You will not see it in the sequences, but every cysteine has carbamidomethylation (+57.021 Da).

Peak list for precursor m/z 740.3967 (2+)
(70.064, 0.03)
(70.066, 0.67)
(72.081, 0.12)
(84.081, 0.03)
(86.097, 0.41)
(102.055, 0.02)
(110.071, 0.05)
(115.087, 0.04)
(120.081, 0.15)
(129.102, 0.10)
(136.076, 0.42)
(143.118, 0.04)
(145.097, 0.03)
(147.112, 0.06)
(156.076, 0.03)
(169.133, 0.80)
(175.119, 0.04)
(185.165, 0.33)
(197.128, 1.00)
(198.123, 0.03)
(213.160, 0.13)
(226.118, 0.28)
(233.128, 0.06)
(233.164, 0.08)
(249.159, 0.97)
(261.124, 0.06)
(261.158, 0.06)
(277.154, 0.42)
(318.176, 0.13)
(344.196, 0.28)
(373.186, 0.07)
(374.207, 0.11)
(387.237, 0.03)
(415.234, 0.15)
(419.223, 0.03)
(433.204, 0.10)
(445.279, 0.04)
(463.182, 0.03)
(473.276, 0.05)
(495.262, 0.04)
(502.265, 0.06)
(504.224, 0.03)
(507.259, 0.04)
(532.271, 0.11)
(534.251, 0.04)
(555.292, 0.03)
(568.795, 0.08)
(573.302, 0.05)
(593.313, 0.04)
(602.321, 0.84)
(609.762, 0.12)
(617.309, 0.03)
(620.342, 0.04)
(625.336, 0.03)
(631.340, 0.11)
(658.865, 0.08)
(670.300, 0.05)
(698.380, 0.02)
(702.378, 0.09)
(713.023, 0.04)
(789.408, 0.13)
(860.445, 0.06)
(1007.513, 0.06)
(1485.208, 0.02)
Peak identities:
| m/z | ion |
|---|---|
| 70.066 | immonium P |
| 72.081 | immonium V |
| 84.081 | immonium K-NH3 |
| 86.097 | immonium L/I |
| 120.081 | immonium F |
| 129.102 | y1-H2O+ |
| 136.076 | immonium Y |
| 147.112 | y1+ |
| 169.133 | internal-PV-CO |
| 197.128 | internal-PV |
| 249.159 | a2+ |
| 261.158 | y2+ |
| 277.154 | b2+ |
| 318.176 | y3+ |
| 344.196 | internal-PVF |
| 374.207 | b3+ |
| 415.234 | internal-PVFA |
| 433.204 | y4+ |
| 445.279 | a4+ |
| 473.276 | b4+ |
| 502.265 | internal-PVFAS |
| 532.271 | y5+ |
| 573.302 | internal-PVFASA |
| 593.313 | y12-H2O++ |
| 602.321 | y12++ |
| 620.342 | b5+ |
| 631.340 | y6+ |
| 658.865 | y13++ |
| 702.378 | y7+ |
| 789.408 | y8+ |
| 860.445 | y9+ |
| 1007.513 | y10+ |
Leading candidate: YLPVFASAVVDGNK (secure)
Modified residues: none
Formula: C69H106N16O20
Precursor mass error: +1.3 ppm
Explained intensity: 80%
Protein: Carboxypeptidase (CNAG_01879, J9W1U6)
Species: Cryptococcus neoformans
Observed mass: 1478.779 Da
Order not fixed by the main ion series: none

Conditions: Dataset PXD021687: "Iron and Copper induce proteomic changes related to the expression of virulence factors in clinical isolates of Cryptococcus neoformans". Species: Cryptococcus neoformans VNI. Experimental condition: strain: clinical isolate 2807 (VNI); material: cytoplasmic protein extract of yeast cells; medium: minimal medium. Enzyme used for proteolysis: trypsin. These spectra were measured on Q Exactive HF.